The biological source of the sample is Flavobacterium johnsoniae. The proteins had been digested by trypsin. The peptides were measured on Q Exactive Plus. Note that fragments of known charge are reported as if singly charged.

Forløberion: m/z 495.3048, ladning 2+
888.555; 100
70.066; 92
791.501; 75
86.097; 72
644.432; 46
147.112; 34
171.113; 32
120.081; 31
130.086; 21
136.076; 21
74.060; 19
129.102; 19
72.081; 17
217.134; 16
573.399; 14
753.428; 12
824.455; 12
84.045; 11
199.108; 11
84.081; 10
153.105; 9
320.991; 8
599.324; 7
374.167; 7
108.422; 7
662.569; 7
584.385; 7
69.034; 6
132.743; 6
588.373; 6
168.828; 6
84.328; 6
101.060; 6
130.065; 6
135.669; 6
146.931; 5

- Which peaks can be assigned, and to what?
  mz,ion
70.07,imm. P
74.06,a(1)
84.08,imm. K-NH3
86.10,imm. L/I
120.08,imm. F
129.10,y(1)-H2O
130.09,y(1)-NH3
147.11,y(1)
171.11,a(2)
199.11,b(2)
573.40,y(5)
599.32,b(6)-H2O
644.43,y(6)
791.50,y(7)
888.56,y(8)

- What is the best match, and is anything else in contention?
  TPFALSIIK (very high, 99%)